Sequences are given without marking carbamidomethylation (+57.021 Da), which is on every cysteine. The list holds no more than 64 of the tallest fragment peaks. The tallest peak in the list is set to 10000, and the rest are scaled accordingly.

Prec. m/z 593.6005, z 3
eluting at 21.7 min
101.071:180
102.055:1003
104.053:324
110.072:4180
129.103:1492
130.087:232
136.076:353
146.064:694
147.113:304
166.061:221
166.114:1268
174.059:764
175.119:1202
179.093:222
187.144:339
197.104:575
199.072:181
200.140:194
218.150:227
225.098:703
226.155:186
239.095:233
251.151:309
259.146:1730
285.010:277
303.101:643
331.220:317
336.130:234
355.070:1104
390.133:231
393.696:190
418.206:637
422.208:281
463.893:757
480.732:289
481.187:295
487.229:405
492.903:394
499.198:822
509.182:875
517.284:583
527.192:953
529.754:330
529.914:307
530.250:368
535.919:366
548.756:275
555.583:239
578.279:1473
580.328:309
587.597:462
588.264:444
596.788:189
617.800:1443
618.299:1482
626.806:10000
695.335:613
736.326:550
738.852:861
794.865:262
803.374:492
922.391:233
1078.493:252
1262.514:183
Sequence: [Acetyl]-MESHPPSQGPGDGERR
Conf.: near certain
PTMs: acetylation on the N-terminus | Elemental formula: C71H111N25O27S | Theoretical neutral mass: 1777.7802 Da | Precursor mass error: -0.3 ppm | Matched intensity: 77% | From protein: Pre-mRNA-processing factor 40 homolog A (PRPF40A, O75400) | Neutral mass: 1777.780 Da | Residues whose order the peaks leave open: S7-Q8, P10-D12, G13-E14
Assignments: {"626.81": "y12^2", "110.07": "immonium H", "259.15": "y4^2", "618.30": "y12-17^2", "578.28": "y11^2", "617.80": "y12-18^2", "166.11": "y2^2", "175.12": "y1", "102.06": "immonium E", "527.19": "b4", "509.18": "b4-18", "738.85": "y14^2", "499.20": "a4", "174.06": "b1", "463.89": "y13^3", "225.10": "int SH", "146.06": "a1", "303.10": "b2", "695.34": "y13^2", "517.28": "y4", "197.10": "int SH-28", "803.37": "y15^2", "587.60": "p-18^3", "492.90": "y14^3", "535.92": "y15^3", "529.75": "y10^2", "104.05": "immonium M", "331.22": "y2", "422.21": "y8^2", "794.87": "y15-17^2", "390.13": "b3", "393.70": "y7^2", "1262.51": "b12", "101.07": "immonium Q"}

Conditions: The sample was taken from Homo sapiens. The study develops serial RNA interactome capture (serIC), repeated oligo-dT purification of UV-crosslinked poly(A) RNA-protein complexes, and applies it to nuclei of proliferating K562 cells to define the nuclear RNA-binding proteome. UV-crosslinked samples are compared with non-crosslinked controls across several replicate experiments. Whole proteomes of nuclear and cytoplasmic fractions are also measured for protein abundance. Experimental condition: strain: K562; material: nuclear fraction; extract: total protein; method: nanoLC-MS/MS Q Exactive Plus, data-dependent. Spectra were acquired by HCD fragmentation.